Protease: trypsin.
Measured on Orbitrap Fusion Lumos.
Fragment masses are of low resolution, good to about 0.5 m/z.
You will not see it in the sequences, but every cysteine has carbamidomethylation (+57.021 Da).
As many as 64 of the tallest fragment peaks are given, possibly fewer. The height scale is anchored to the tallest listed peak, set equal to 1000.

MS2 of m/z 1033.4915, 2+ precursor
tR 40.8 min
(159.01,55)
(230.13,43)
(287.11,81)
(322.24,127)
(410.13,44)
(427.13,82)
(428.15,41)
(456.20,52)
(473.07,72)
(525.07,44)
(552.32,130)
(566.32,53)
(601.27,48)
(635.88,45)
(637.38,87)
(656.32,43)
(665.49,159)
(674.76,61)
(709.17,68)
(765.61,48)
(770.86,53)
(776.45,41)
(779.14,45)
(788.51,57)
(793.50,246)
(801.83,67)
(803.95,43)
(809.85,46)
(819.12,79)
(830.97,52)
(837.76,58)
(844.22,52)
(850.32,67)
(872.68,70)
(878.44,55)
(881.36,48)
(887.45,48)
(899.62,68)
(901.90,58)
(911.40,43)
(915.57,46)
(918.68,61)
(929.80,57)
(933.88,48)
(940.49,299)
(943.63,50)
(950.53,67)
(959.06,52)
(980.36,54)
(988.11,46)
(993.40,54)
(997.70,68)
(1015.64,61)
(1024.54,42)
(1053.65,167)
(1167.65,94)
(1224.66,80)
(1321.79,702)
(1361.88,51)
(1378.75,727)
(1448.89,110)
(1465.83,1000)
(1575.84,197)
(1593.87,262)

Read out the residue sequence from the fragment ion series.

The precursor ion at m/z 1033.4915 carries charge 2+, so its neutral mass is 2064.968 Da.

The y ladder begins at 19.018 (water plus a proton) and is read from the C-terminus:
y2 322.24: +303.22 = a mass that would fit F + R, or M(+15.99) + R
y4 552.32: +230.08 = a mass that would fit D + D, or E + T, or M + V
y5 665.49: +113.17 = L/I
y6 793.50: +128.01 = K/Q
y7 940.49: +146.99 = F
y8 1053.65: +113.16 = L/I
y9 1167.65: +114.00 = N
y10 1224.66: +57.01 = G
y11 1321.79: +97.13 = P
y12 1378.75: +56.96 = G
y13 1465.83: +87.08 = S
y14 1593.87: +128.04 = K/Q
Gap between the last y ion and the whole peptide (MH+): 472.11 = an unresolved gap

From the N-terminus, the b series, with one proton (1.007) as its origin:
b2 230.13: +229.12 = a mass that would fit D + N, or K/Q + T
b3 287.11: +56.98 = G
b5 601.27: +314.16 = a mass that would fit K/Q + W

From b 287.11, y 1593.87 and the neutral mass: 186.00 = W

From these steps alone: <229.12>GW(K/Q)SGPGNLF(K/Q)L<230.08><303.22>. Each L may be isoleucine.

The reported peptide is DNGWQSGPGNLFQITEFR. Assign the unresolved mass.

229.12 Da is DN, whose residues add up to 229.070.
230.08 Da is TE, whose residues add up to 230.090.
303.22 Da is FR, whose residues add up to 303.170.
Whole peptide: calculated 2064.965 Da, measured 2064.968.

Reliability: almost certain, 99%
Matched peaks: {"Imm-W": 159.01, "b2": 230.13, "b3": 287.11, "y2": 322.24, "b4-NH3": 456.20, "y4": 552.32, "b5": 601.27, "y5": 665.49, "y6-NH3": 776.45, "y6": 793.50, "b9-H2O": 881.36, "y7": 940.49, "precursor-H2O^2": 1024.54, "y8": 1053.65, "y9": 1167.65, "y10": 1224.66, "y11": 1321.79, "y12": 1378.75, "y13-NH3": 1448.89, "y13": 1465.83, "y14-H2O": 1575.84, "y14": 1593.87}